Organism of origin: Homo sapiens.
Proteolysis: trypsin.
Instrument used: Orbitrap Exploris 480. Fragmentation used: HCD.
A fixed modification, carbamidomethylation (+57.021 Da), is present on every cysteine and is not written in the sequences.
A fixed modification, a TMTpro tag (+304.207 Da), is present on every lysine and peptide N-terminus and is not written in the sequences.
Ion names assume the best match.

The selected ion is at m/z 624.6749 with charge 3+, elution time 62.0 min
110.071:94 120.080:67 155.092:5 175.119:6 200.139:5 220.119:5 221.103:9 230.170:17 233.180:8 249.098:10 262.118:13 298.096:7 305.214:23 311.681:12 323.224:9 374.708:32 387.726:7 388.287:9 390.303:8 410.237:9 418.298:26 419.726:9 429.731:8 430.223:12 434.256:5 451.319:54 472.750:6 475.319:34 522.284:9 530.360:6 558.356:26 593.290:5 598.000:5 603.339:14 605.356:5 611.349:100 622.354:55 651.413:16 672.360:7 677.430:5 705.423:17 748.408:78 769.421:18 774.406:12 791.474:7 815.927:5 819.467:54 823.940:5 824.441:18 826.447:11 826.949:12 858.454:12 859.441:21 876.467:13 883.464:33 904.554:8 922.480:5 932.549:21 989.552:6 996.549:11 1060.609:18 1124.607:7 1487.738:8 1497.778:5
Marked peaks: 451.319 = y1+ +K; 611.349 = y2+ +C; 748.408 = y3+ +H; 374.708 = y3++; 876.467 = y4+ +Q; 989.552 = y5+ +I; 418.298 = b1+ +L; 475.319 = b2+ +G; 622.354 = b3+ +M[Oxidation]; 769.421 = b4+ +F; 883.464 = b5+ +N; 996.549 = b6+ +I; 1124.607 = b7+ +Q; 858.454 = y4-H2O+; 859.441 = y4-NH3+; 430.223 = y4-NH3++; 558.356 = b3-CH4SO+; 705.423 = b4-CH4SO+; 819.467 = b5-CH4SO+; 932.549 = b6-CH4SO+; 1060.609 = b7-CH4SO+; 390.303 = a1+; 603.339 = precursor-CH4SO+++; 262.118 = internal-FN; 298.096 = internal-HC; 110.071 = H immonium; 120.080 = F immonium; 305.214 = tag ion
Candidate: LGM[Oxidation]FNIQHCK
Est. probability: 99%
PTMs: oxidation on M3; Error: -0.8 ppm; Cleavages seen: 9 of 9; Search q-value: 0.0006; Source protein: Alpha-1-antitrypsin (SERPINA1, P01009); Protein's organism: Homo sapiens; Precursor neutral mass: 1871.003 Da; Order taken from the database: none